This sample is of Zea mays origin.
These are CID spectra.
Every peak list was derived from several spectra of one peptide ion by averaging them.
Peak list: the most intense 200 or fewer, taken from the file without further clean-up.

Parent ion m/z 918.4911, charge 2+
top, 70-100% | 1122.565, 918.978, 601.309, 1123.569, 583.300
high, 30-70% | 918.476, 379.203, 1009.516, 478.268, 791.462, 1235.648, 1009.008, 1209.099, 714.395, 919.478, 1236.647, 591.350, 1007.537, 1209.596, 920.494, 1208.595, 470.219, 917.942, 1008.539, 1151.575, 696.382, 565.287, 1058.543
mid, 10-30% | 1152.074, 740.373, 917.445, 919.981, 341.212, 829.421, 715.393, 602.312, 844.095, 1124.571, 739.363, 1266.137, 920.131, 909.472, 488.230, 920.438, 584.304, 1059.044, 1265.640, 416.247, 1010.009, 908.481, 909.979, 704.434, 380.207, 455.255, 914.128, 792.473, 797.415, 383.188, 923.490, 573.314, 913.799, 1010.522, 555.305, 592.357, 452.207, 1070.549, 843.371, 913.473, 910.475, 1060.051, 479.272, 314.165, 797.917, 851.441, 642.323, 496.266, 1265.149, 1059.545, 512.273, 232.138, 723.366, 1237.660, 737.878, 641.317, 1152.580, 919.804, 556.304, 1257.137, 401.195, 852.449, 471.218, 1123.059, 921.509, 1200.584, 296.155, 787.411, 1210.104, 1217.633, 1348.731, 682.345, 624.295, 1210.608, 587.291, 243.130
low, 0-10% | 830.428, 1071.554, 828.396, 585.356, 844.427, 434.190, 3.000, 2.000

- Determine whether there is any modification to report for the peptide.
  No reportable modification.

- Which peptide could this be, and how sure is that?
  1) ELASSLIDSESLLVFGR: 0.99

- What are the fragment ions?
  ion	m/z
y2	232.138
b2	243.130
b3-H2O	296.155
b3	314.165
y3	379.203
y3 M+1	380.207
b4-H2O	383.188
b4	401.195
b5-H2O	470.219
b5-H2O M+1	471.218
y4	478.268
y4 M+1	479.272
b5	488.230
a6	573.314
b6-H2O	583.300
b6-H2O M+1	584.304
y5	591.350
y5 M+1	592.357
b6	601.309
b6 M+1	602.312
b7-H2O	696.382
y6	704.434
b7	714.395
b7 M+1	715.393
y7	791.462
y7 M+1	792.473
y15^2	797.415
y15^2 M+1	797.917
b8	829.421
b8 M+1	830.428
precursor-H2O^2	909.472
precursor-H2O^2 M+1	909.979
precursor-H2O^2 M+2	910.475
precursor^2	918.476
precursor^2 M+1	918.978
precursor^2 M+2	919.478
precursor^2 M+3	919.981
y8	920.494
y8 M+1	921.509
y9	1007.537
y9 M+1	1008.539
y10	1122.565
y10 M+1	1123.569
y10 M+2	1124.571
y11-H2O	1217.633
y11	1235.648
y11 M+1	1236.647
y11 M+2	1237.660
y12	1348.731

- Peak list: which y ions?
  y2, y3, y4, y5, y6, y7, y8, y9, y10, y11, y12 and y15.

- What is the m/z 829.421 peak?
  Assignment for m/z 829.421: b8, i.e. the first 8 residues (ELASSLID), charge 1+.

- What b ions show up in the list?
  b2, b3, b4, b5, b6, b7 and b8.